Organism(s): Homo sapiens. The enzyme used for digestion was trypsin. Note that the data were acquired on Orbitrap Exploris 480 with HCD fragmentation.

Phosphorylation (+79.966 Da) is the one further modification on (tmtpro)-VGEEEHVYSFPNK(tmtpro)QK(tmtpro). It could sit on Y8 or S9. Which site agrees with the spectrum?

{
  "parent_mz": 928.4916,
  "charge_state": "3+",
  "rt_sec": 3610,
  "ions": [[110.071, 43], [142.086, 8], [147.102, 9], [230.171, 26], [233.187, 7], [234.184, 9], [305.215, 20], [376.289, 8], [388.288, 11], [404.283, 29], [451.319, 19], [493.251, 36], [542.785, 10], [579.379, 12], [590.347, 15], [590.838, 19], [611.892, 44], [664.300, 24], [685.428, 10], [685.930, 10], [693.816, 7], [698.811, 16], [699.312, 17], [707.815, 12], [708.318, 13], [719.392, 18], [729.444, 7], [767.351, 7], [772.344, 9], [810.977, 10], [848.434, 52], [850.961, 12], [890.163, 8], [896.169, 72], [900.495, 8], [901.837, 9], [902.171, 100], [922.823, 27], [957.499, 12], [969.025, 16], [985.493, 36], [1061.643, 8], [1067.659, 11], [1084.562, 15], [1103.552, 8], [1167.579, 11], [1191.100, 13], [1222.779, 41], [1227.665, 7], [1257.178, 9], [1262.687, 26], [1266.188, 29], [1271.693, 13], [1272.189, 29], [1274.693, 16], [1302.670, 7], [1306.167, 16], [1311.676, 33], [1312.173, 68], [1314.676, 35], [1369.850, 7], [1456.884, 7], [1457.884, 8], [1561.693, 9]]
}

The ions b8++ at 664.300 and y7+ at 1456.884 fit Y8 and not S9. Site assignment: Y8 ((tmtpro)-VGEEEHVY(ph)SFPNK(tmtpro)QK(tmtpro)).

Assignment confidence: very high, 99%
Interpreted peaks: H immonium (110.071) | tag ion (305.215) | a1+ (376.289) | b1+ (404.283) | y1+ (451.319) | b6++ (493.251) | b7++ (542.785) | y2+ (579.379) | b3+ (590.347) | y5++ (611.892) | b8++ (664.300) | y6++ (685.428) | y6++ iso1 (685.930) | b9-H2O++ (698.811) | b9-H2O++ iso1 (699.312) | b9++ (707.815) | b9++ iso1 (708.318) | b4+ (719.392) | b10-H2O++ (772.344) | b5+ (848.434) | precursor-NH3+++ (922.823) | a6+ (957.499) | b6+ (985.493) | b7+ (1084.562) | y5+ (1222.779) | y6+ (1369.850) | y7+ (1456.884) | y7+ iso1 (1457.884) | b10+ (1561.693)